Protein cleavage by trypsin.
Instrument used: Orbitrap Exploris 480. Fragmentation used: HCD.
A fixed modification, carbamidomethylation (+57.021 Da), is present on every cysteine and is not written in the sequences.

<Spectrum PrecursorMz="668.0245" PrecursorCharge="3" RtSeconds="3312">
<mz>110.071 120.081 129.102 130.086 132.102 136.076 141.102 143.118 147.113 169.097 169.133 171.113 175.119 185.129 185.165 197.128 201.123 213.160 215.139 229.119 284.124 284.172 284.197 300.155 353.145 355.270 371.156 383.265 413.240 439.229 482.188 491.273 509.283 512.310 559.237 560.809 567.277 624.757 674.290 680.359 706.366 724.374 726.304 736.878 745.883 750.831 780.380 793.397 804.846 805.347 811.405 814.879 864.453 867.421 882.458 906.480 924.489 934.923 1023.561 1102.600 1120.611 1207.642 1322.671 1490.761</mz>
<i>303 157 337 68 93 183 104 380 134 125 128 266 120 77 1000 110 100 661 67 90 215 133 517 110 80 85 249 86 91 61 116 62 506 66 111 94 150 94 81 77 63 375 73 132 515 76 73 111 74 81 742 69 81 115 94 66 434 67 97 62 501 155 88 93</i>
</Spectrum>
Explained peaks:
147.113  y1 +K
284.172  y2 +H
509.283  y5 +PGA
724.374  y8 +GGT
811.405  y9 +S
924.489  y10 +L
1023.561  y11 +V
1120.611  y12 +P
560.809  y12^2
1207.642  y13 +S
1322.671  y14 +D
1490.761  y16 +PA
745.883  y16^2
213.160  b2 +VI
284.197  b3 +A
383.265  b4 +V
512.310  b5 +E
882.458  b9
129.102  y1-H2O
130.086  y1-NH3
706.366  y8-H2O
793.397  y9-H2O
906.480  y10-H2O
1102.600  y12-H2O
736.878  y16-H2O^2
864.453  b9-H2O
185.165  a2
355.270  a4
141.102  int(PA-CO)
143.118  int(AV-CO)
169.097  int(PA)
169.133  int(PV-CO)
171.113  int(AV)
185.129  int(IA)
197.128  int(PV)
201.123  int(LS)
229.119  int(VE)
284.124  int(PAD)
300.155  int(AVE)
371.156  int(PADS)
413.240  int(IAVE)
567.277  int(PADSPV)
110.071  H immonium
Top candidate: VIAVEPADSPVLSGGTPGAHK
Match confidence: 0.99
Monoisotopic mass: 2001.0531 Da; Precursor mass error: -0.7 ppm; Matched intensity: 84%; Bond coverage: 14 of 20; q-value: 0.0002; Stretches of unproven order: V1-I2, P6-A7, G14-T16, P17-A19